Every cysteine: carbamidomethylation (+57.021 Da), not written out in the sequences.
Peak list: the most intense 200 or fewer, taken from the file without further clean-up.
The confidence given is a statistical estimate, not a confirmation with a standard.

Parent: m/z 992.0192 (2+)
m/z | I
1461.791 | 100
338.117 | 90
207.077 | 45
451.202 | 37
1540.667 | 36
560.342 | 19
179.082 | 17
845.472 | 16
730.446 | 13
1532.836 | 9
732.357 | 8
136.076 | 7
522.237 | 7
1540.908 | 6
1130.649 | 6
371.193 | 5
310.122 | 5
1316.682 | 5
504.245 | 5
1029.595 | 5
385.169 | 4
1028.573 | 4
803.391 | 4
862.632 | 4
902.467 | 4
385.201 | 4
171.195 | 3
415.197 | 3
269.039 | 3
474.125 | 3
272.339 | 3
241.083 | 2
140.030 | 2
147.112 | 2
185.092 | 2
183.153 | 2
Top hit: (carb)-YMIAPSFTALDAVSQVVK - 90%
Calculated monoisotopic mass: 1982.0183 Da; Error: +2.8 ppm; Share of listed intensity explained: 80%; Order taken from the database: P5-F7, A9-L10, A12-V13, S14-V17
What each peak is: 136.076 -> imm(Y); 147.112 -> y1; 179.082 -> a1; 185.092 -> PS internal; 207.077 -> b1; 310.122 -> a2; 338.117 -> b2; 371.193 -> ALDA internal; 451.202 -> b3; 504.245 -> PSFTA internal; 522.237 -> b4; 560.342 -> y5; 730.446 -> y7; 845.472 -> y8; 1029.595 -> y10; 1130.649 -> y11; 1461.791 -> y14; 1532.836 -> y15

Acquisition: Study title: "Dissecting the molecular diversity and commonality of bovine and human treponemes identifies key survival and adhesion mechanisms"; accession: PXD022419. The sample: organism: Treponema phagedenis; material: cell pellet. Digestion: trypsin. The mass spectrometer used for acquisition was Q Exactive.